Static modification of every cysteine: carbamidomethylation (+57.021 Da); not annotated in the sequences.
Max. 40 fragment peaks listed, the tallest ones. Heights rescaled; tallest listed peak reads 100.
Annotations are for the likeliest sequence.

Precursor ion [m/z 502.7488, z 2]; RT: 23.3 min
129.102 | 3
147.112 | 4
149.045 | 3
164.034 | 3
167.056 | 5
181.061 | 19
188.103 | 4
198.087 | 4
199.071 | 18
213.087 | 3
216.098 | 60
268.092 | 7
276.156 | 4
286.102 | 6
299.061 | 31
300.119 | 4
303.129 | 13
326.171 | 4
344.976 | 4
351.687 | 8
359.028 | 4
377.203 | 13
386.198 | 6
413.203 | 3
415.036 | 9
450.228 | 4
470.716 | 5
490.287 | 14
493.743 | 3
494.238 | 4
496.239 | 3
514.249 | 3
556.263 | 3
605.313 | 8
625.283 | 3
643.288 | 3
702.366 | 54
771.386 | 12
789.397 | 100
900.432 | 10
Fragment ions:
147.112 → y1 +K
276.156 → y2 +E
377.203 → y3 +T
490.287 → y4 +L
605.313 → y5 +D
702.366 → y6 +P
351.687 → y6++
789.397 → y7 +S
216.098 → b2 +SQ
303.129 → b3 +S
129.102 → y1-H2O
771.386 → y7-H2O
386.198 → y7-H2O++
900.432 → y8-NH3
450.228 → y8-H2O++
198.087 → b2-H2O
199.071 → b2-NH3
286.102 → b3-NH3
188.103 → a2
493.743 → p-H2O++
494.238 → p-NH3++
213.087 → int(PD)
300.119 → int(SPD)
326.171 → int(PDL)
413.203 → int(SPDL)
556.263 → int(PDLTE)
Shortlist: {"SQSPDLTEK": 0.99}
Mods: none; Error: +0.8 ppm; Bond coverage: 7 of 8; Taxon: Homo sapiens; Precursor neutral mass: 1003.483 Da; Residues the ladder does not order: S1-Q2

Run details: Organism of origin: Homo sapiens. enzyme=trypsin. Fragmentation by HCD.